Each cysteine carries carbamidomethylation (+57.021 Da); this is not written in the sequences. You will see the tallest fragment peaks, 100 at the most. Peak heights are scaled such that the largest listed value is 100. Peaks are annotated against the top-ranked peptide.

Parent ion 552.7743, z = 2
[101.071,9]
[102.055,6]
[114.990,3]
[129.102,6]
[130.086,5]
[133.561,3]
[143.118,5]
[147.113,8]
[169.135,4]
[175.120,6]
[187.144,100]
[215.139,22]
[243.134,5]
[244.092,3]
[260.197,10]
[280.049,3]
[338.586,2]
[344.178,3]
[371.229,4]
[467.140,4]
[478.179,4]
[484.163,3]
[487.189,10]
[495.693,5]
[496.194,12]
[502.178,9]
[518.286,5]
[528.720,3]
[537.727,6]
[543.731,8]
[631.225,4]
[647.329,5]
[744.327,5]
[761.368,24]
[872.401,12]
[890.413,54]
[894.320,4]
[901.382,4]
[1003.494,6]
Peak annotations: 147.113 y1+, 260.197 y2+, 518.286 y4+, 647.329 y5+, 761.368 y6+, 890.413 y7+, 1003.494 y8+, 215.139 b2+, 344.178 b3+, 129.102 y1-H2O+, 130.086 y1-NH3+, 371.229 y3-H2O+, 872.401 y7-H2O+, 187.144 a2+, 243.134 int LE, 244.092 int EN, 502.178 int ENEE, 102.055 imm. E
Shortlist:
1. TLENEEEIK [firm]
PTMs: none
Molecular formula: C46H77N11O20
Calculated monoisotopic mass: 1103.5346 Da
Error: -0.5 ppm
Explained intensity: 73%
Taxon: Saccharomyces cerevisiae
Residues whose order the peaks leave open: none

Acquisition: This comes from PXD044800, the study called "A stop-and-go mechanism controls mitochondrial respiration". Sample source (organism): Saccharomyces cerevisiae. Conditions of this sample: material: mitochondria. Proteins were digested with trypsin. Instrument: Orbitrap Exploris 480.